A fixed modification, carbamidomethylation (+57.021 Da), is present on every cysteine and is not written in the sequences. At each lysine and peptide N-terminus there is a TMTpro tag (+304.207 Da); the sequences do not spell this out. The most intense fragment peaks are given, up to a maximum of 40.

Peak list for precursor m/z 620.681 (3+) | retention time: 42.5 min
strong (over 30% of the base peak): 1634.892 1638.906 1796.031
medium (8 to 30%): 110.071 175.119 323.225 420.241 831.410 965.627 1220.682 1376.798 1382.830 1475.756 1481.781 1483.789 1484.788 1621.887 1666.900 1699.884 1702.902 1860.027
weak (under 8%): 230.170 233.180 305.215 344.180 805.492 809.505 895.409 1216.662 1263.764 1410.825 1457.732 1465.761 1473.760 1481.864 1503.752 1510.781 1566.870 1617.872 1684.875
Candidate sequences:
1. DIKPSNFAM[+15.9949]GR [fairly high]
Monoisotopic mass: 1859.0220 Da | Explained intensity: 22% | Backbone bonds with an ion: 6 of 10 | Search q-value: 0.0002
Marked peaks:
- 175.119: y(1)
- 305.215: intact tag
- 420.241: b(1)
- 831.410: y(8)-CH4SO
- 895.409: y(8)
- 965.627: b(3)
- 1263.764: b(6)
- 1376.798: y(10)-CH4SO
- 1382.830: a(7)
- 1410.825: b(7)
- 1481.864: b(8)
- 1860.027: parent

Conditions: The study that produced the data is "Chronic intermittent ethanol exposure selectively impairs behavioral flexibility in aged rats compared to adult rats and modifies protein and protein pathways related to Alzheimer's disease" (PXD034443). The sample material stems from Rattus norvegicus. Experimental condition: material: hippocampus; time: aged (70 weeks old at start); tmt mix: ethanol gavage and water gavage rats; fraction: 9. Digestion protease: trypsin. The instrument used was Q Exactive HF.